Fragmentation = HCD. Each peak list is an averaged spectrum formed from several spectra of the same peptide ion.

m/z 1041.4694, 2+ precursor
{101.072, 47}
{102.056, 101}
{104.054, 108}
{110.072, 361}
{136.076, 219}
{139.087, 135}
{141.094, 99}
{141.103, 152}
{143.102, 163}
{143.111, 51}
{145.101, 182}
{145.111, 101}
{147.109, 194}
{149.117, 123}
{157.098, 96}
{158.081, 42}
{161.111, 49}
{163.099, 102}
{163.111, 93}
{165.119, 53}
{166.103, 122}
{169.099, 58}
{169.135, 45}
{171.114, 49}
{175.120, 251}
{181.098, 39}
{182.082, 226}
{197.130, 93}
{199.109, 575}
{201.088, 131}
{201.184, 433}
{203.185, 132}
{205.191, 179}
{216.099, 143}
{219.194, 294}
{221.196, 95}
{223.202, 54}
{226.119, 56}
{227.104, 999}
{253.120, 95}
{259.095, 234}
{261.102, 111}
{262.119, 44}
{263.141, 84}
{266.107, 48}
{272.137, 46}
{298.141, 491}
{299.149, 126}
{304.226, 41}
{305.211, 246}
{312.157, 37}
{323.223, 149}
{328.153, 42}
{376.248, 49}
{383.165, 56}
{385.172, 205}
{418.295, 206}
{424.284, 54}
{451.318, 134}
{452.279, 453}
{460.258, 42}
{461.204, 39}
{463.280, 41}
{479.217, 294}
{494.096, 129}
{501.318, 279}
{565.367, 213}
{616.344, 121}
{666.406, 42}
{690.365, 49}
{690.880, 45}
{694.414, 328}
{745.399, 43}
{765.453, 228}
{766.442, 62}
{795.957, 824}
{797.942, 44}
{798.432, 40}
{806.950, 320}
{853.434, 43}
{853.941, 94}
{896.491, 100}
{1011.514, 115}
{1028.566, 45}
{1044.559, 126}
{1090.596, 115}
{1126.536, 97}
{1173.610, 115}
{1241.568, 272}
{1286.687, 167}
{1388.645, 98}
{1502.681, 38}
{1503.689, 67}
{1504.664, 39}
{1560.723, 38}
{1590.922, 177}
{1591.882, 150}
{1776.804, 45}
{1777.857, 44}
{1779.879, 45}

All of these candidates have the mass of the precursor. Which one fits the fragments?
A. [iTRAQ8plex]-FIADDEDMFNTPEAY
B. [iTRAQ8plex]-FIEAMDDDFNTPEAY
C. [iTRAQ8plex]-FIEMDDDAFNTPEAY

Option B. Looking at matched b and y ions, we get 8 for A, 13 for B and 9 for C.

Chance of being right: 99%
Peak annotations:
182.082: y1
253.120: y2
479.217: y4
452.279: b1
565.367: b2
694.414: b3
765.453: b4
896.491: b5
1011.514: b6
1126.536: b7
1241.568: b8
1388.645: b9
1502.681: b10
461.204: y4-H2O
424.284: a1
666.406: a3
298.141: internal PEA
328.153: internal TPE
102.056: Imm-E
104.054: Imm-M
136.076: Imm-Y
305.211: tag ion
299.149: internal PEA isotope
1503.689: b10 isotope